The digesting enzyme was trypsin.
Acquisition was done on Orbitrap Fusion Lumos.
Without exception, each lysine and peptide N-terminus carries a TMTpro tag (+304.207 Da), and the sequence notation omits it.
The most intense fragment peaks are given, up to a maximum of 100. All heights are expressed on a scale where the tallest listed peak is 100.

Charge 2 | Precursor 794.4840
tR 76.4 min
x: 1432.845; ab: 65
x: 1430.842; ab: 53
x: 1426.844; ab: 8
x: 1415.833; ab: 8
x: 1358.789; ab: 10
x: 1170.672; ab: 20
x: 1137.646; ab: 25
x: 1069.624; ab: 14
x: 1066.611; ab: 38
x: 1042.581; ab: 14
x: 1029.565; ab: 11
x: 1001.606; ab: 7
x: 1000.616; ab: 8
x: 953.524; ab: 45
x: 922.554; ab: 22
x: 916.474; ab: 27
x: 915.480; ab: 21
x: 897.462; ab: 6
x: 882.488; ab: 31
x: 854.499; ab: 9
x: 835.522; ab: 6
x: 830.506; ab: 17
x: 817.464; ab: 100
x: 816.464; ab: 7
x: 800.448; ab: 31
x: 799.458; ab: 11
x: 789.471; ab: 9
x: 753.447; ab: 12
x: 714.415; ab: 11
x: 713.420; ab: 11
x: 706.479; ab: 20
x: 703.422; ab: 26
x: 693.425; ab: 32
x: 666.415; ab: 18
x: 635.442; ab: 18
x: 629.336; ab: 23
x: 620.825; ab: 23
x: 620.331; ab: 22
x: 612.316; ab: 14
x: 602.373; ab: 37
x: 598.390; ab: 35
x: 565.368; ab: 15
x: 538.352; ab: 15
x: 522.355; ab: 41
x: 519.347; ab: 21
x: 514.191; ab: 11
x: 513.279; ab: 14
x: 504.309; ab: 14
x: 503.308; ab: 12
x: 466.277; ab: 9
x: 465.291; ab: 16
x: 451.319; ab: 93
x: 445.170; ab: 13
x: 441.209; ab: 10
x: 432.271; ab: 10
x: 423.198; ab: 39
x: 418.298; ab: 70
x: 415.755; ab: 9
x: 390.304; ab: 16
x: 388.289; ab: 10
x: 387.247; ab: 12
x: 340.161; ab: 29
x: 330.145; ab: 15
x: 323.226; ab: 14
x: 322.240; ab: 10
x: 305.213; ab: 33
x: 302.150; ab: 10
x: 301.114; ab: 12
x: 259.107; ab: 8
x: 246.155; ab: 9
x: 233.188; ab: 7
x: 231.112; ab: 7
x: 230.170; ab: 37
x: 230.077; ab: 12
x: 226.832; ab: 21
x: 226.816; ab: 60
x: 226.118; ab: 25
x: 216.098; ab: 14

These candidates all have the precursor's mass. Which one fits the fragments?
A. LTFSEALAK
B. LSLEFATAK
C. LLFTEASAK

Best fit: A

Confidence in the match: 0.99
Marked peaks: 451.319 (y1+ +K), 522.355 (y2+ +A), 635.442 (y3+ +L), 706.479 (y4+ +A), 835.522 (y5+ +E), 922.554 (y6+ +S), 1069.624 (y7+ +F), 1170.672 (y8+ +T), 418.298 (b1+ +L), 519.347 (b2+ +T), 666.415 (b3+ +F), 753.447 (b4+ +S), 882.488 (b5+ +E), 953.524 (b6+ +A), 1066.611 (b7+ +L), 1137.646 (b8+ +A), 390.304 (a1+), 854.499 (a5+), 305.213 (intact tag)